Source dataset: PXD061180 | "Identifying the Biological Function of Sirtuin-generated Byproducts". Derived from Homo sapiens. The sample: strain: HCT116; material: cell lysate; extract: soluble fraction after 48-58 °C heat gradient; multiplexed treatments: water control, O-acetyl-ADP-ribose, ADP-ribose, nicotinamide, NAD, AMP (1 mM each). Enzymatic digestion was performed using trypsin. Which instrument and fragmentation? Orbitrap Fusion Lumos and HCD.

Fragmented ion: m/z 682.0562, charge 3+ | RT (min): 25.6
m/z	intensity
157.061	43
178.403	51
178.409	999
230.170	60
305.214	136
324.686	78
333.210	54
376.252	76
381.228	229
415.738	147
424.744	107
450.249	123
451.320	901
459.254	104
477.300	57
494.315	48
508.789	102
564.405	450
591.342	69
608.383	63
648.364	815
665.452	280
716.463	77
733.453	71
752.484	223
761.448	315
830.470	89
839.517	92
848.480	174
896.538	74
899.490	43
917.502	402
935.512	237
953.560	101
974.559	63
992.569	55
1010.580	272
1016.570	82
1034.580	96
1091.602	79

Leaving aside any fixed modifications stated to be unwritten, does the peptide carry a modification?
Yes, modified as follows: a TMTpro tag on the N-terminus and a TMTpro tag on K17.

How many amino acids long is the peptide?
It contains 17 residues.

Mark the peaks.
y1 at 451.320 | y2 at 564.405 | y3 at 665.452 | y4 at 752.484 | y5 at 839.517 | y6 at 896.538 | y7 at 953.560 | y8 at 1010.580 | b1 at 376.252 | b2 at 477.300 | b4 at 591.342 | b5 at 648.364 | b6 at 761.448 | b7 at 848.480 | b8 at 935.512 | b9 at 1034.580 | b10 at 1091.602 | y8-H2O at 992.569 | b7-H2O at 830.470 | b8-H2O at 917.502 | b9-H2O at 1016.570 | a6 at 733.453 | whole tag at 305.214

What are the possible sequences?
(+304.21)-ATGGGLSSVGGGSSTIK(+304.21) [0.99]

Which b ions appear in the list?
b1, b2, b4, b5, b6, b7, b8, b9 and b10.

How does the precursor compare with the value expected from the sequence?
Theory gives m/z 682.0559; the error is then +0.5 ppm.

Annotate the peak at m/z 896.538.
m/z 896.538 represents y6, namely the last 6 residues (GSSTIK), charge 1+.

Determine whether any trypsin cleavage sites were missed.
None.